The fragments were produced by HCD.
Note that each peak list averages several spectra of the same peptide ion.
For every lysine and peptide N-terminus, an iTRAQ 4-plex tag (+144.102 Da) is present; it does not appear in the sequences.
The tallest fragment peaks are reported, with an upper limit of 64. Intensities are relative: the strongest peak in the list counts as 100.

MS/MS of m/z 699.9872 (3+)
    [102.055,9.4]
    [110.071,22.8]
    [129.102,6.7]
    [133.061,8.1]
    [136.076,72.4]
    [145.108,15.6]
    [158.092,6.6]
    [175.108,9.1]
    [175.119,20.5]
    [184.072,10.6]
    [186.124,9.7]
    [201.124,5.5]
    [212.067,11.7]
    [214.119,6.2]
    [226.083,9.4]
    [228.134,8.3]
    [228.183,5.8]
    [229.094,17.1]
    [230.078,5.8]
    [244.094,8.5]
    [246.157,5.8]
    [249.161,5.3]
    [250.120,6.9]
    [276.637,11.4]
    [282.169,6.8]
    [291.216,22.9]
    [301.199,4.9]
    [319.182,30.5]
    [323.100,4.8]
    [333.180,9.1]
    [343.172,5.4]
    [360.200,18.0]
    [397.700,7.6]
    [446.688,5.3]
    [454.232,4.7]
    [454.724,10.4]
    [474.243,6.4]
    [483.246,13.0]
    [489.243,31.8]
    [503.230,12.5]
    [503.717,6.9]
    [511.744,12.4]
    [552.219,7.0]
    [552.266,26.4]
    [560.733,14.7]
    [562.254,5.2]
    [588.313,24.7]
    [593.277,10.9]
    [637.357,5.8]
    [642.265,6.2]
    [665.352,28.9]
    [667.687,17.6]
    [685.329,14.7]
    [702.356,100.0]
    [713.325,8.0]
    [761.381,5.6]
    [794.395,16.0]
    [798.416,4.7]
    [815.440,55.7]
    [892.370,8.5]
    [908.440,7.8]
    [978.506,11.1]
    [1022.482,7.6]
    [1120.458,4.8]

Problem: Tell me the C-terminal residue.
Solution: Arginine, R.

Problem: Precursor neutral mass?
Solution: Neutral mass = 3 × (m/z − 1.00728) = 2096.940 Da.

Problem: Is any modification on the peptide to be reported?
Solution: Yes - phosphorylation on S4.

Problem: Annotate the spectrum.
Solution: 102.055 imm(E), 110.071 imm(H), 136.076 imm(Y), 145.108 cleaved tag, 158.092 y1-NH3, 175.119 y1, 186.124 NV-CO internal, 214.119 NV internal, 226.083 EN-H2O internal, 228.134 IN internal, 229.094 NN internal, 244.094 EN internal, 246.157 y2, 276.637 b4-H3PO4²⁺, 282.169 b1, 333.180 b5-H3PO4²⁺, 343.172 y3-NH3, 360.200 y3, 397.700 b6-H3PO4²⁺, 446.688 b6²⁺, 454.724 b7-H3PO4²⁺, 483.246 b3, 489.243 y4, 511.744 b8-H3PO4²⁺, 552.219 b8-NH3²⁺, 552.266 b4-H3PO4, 560.733 b8²⁺, 588.313 y5, 593.277 b9-H3PO4²⁺, 642.265 b9²⁺, 665.352 b5-H3PO4, 685.329 y6-NH3, 702.356 y6, 794.395 b6-H3PO4, 798.416 y7-NH3, 815.440 y7, 892.370 b6, 908.440 b7-H3PO4, 978.506 y8, 1022.482 b8-H3PO4, 1120.458 b8

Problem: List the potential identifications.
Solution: HSNS[+79.9663]LENNYINVENAR
Confidence: fairly high
Could also be: HS[+79.9663]NSLENNYINVENAR, very low
The doubt is over which residue is modified.

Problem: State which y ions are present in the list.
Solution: y1, y2, y3, y4, y5, y6, y7 and y8.